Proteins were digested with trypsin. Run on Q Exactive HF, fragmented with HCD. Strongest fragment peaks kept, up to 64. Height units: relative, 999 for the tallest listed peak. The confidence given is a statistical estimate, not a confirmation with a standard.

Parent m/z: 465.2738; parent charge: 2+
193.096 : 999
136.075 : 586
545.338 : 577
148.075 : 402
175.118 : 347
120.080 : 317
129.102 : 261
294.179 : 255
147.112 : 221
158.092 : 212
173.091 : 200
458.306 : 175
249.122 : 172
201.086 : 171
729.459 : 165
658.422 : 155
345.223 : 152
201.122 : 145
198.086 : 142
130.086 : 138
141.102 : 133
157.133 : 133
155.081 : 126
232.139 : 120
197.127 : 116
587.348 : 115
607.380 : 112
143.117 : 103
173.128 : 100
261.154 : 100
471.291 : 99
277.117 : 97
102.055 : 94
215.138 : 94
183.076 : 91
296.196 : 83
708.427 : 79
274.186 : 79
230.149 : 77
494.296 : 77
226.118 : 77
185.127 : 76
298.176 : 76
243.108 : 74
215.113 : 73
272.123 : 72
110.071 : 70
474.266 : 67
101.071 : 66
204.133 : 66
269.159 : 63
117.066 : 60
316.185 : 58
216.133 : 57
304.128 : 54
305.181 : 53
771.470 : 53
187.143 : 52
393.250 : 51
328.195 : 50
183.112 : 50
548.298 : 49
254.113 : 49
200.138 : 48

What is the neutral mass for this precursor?
In daltons, 928.533, from (m/z − 1.00728) × 2.

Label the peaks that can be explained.
175.118 [y1+ +R] | 232.139 [y2+ +G] | 345.223 [y3+ +L] | 458.306 [y4+ +L] | 545.338 [y5+ +S] | 658.422 [y6+ +L] | 729.459 [y7+ +A] | 201.086 [b2+ +EA] | 272.123 [b3+ +A] | 158.092 [y1-NH3+] | 215.113 [y2-NH3+] | 328.195 [y3-NH3+] | 183.076 [b2-H2O+] | 254.113 [b3-H2O+] | 102.055 [a1+] | 173.091 [a2+]

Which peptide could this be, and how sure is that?
EAALSLLGR
Match confidence: near certain, 99%
Alternatives: none in contention

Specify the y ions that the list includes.
y1, y2, y3, y4, y5, y6 and y7.

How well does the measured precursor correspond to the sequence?
Referenced to the computed m/z of 465.2744, the error is -1.2 ppm.

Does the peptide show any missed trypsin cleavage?
No missed sites.